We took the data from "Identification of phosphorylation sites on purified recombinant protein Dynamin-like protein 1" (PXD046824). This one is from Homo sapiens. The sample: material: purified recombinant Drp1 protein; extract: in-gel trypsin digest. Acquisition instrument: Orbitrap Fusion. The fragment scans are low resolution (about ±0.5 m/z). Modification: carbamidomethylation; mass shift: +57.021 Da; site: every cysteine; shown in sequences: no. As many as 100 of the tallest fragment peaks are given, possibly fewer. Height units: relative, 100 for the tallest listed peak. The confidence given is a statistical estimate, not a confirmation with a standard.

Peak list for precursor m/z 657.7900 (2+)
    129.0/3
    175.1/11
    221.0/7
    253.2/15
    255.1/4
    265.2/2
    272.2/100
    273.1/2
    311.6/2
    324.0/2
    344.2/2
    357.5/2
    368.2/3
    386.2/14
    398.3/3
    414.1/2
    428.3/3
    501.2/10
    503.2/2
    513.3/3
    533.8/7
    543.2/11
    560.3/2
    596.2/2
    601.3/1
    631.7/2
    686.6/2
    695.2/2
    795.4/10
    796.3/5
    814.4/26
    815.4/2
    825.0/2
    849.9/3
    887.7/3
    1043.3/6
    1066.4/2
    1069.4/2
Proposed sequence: M(ox)S(ph)LTELTGNPR
Confidence: strong
Other possibilities: M(ox)SLT(ph)ELTGNPR - very weak
The site of the modification is ambiguous.
Modified residues: oxidation on M1 and phosphorylation on S2; Chemical formula: C50H88N15O22PS; Calculated mass: 1313.5687 Da; Precursor mass error: -2.4 ppm; Matched intensity: 54%; Backbone bonds with an ion: 4 of 10; Neutral mass: 1313.565 Da
Ions assigned for the first candidate:
- 175.1: y1
- 255.1: y2-NH3
- 272.2: y2
- 368.2: y3-H2O
- 386.2: y3
- 428.3: b3
- 501.2: a4
- 560.3: b5-H3PO4
- 1043.3: b9